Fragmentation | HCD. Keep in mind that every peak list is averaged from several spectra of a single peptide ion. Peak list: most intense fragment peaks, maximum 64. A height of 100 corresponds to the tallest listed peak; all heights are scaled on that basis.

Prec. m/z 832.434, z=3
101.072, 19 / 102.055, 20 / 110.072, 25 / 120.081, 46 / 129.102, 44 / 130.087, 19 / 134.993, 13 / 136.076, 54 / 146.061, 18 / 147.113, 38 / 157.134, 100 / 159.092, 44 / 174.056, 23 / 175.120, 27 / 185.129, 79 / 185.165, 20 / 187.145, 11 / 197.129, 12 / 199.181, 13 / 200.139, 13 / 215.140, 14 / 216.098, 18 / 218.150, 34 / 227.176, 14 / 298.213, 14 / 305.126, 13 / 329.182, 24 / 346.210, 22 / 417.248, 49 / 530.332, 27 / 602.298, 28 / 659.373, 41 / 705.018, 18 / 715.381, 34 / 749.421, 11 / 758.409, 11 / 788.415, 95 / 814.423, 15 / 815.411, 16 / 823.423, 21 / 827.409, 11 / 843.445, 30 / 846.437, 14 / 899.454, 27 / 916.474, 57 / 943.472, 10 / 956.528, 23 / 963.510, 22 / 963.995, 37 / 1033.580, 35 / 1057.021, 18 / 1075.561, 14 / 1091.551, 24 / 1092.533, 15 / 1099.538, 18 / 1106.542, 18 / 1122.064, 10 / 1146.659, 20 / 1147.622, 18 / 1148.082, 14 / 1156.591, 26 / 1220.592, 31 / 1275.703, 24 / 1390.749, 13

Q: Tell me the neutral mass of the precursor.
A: 2494.280 Da. Working: subtract the proton mass 1.00728 from the m/z, then multiply by 3.

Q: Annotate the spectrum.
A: imm. Q at 101.072, imm. E at 102.055, imm. H at 110.072, y1-H2O+ at 129.102, y1-NH3+ at 130.087, y1+ at 147.113, a2+ at 157.134, imm. W at 159.092, b2+ at 185.129, LT-CO internal at 187.145, LT-H2O internal at 197.129, LL-CO internal at 199.181, y2-H2O+ at 200.139, LT internal at 215.140, TN internal at 216.098, y2+ at 218.150, LL internal at 227.176, b3+ at 298.213, NW[Trp->Kynurenin] internal at 305.126, y3-NH3+ at 329.182, y3+ at 346.210, y4+ at 417.248, y5+ at 530.332, y6+ at 659.373, b7+ at 749.421, y7+ at 788.415, y8-NH3+ at 899.454, y8+ at 916.474, b10+ at 1033.580, b19++ at 1075.561, y19++ at 1099.538, y9+ at 1106.542, b11+ at 1146.659, y10+ at 1220.592, b12+ at 1275.703

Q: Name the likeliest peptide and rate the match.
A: ALLTNVHGLNLENW[Trp->Kynurenin]QEELAQAK
Assignment confidence: 0.99
Other candidates: -